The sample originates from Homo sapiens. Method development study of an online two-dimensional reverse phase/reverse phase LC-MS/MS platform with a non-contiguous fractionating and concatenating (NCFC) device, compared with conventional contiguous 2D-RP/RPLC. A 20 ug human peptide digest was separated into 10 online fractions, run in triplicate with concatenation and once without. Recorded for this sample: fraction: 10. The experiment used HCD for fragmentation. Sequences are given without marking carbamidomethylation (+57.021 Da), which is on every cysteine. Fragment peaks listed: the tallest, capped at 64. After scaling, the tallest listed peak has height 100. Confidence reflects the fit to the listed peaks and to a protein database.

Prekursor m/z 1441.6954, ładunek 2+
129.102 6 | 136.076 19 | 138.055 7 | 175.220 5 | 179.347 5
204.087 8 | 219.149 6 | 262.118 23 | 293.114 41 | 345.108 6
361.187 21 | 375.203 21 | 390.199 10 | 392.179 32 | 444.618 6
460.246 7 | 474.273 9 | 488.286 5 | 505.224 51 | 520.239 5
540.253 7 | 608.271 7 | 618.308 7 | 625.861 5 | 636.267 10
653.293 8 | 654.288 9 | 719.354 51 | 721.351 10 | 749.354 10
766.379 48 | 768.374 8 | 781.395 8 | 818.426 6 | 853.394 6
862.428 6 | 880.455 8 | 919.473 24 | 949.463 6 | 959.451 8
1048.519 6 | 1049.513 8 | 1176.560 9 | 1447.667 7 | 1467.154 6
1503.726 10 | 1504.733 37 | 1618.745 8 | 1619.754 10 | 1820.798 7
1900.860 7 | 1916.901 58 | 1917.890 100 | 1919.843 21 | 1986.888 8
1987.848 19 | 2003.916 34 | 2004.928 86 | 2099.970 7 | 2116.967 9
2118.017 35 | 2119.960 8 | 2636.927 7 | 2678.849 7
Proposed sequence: YEVFNIISPSNN[Deamidated]GGNVQETVTIDNEK
Confidence in the match: 0.70
Competing matches: YEVFNIISPSNNGGN[Deamidated]VQETVTIDNEK (0.25)
The doubt is over which residue is modified.
Taxon: Homo sapiens
Annotated peaks, taking the likeliest candidate:
m/z 390.199: y(3)
m/z 505.224: y(4)
m/z 618.308: y(5)
m/z 719.354: y(6)
m/z 818.426: y(7)
m/z 919.473: y(8)
m/z 1048.519: y(9)
m/z 1176.560: y(10)
m/z 1503.726: y(14)
m/z 1618.745: y(15)
m/z 1916.901: y(18)
m/z 2003.916: y(19)
m/z 2116.967: y(20)
m/z 293.114: b(2)
m/z 392.179: b(3)
m/z 653.293: b(5)
m/z 766.379: b(6)
m/z 129.102: y(1)-H2O
m/z 1986.888: y(19)-NH3
m/z 2099.970: y(20)-NH3
m/z 636.267: b(5)-NH3
m/z 749.354: b(6)-NH3
m/z 862.428: b(7)-NH3
m/z 949.463: b(8)-NH3
m/z 262.118: FN internal
m/z 361.187: VFN internal
m/z 375.203: FNI internal
m/z 474.273: VFNI internal
m/z 488.286: FNII internal
m/z 136.076: Y immonium
m/z 1619.754: y(15) isotope
m/z 1917.890: y(18) isotope